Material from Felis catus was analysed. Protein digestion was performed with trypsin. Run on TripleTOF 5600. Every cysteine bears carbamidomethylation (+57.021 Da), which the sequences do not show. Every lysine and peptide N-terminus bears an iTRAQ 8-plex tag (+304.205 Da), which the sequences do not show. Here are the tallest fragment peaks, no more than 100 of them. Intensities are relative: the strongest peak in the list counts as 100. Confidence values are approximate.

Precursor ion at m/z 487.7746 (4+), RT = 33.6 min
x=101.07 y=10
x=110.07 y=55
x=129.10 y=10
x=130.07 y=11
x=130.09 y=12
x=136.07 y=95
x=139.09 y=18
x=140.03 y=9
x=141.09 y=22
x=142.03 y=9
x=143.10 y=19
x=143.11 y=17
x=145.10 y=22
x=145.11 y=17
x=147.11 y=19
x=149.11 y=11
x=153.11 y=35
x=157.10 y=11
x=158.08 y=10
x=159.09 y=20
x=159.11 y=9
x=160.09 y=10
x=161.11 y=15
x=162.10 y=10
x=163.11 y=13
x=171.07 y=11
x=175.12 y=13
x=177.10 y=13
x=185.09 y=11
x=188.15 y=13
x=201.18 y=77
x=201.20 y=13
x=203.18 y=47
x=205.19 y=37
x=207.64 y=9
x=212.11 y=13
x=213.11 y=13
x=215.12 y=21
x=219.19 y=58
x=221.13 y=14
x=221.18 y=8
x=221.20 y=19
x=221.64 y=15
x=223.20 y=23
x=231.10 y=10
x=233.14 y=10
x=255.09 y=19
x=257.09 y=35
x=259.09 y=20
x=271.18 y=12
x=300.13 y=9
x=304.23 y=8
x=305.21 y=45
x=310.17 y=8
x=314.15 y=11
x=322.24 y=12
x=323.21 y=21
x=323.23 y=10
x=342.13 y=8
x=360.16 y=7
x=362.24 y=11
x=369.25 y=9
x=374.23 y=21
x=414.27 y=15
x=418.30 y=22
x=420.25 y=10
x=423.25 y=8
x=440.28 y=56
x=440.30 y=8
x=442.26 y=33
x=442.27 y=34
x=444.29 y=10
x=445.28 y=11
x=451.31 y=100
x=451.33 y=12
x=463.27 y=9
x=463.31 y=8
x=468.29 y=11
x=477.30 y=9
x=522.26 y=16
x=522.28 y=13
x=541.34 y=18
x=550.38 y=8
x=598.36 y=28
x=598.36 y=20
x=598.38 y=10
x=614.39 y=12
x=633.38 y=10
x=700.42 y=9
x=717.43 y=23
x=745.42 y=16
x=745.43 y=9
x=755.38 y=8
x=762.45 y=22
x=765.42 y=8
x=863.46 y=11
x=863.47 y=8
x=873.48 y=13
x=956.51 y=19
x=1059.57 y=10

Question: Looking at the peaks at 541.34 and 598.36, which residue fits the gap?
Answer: The residue mass of glycine (G) is 57.02, which matches the gap of 57.02.

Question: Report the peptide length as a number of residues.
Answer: 11 amino acid residues.

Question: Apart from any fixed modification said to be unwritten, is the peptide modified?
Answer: Nope.

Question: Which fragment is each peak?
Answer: 101.07 (Imm-Q), 110.07 (Imm-H), 221.64 (b1²⁺), 271.18 (b2²⁺), 305.21 (intact tag), 414.27 (a1), 442.27 (b1), 451.31 (y1), 541.34 (b2), 598.36 (b3), 598.38 (y2), 717.43 (a4), 745.43 (b4), 873.48 (b5), 956.51 (b6-H2O)

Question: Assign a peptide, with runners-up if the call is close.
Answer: HVGFQTFQTFK
Assignment confidence: 99%

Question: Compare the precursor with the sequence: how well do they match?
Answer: theoretical_mz=487.7780; error=-6.9 ppm.

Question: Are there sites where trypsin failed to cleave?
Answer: No, none.

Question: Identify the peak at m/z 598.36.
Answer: What appears at m/z 598.36 is b3, namely the first 3 residues (HVG), charge 1+.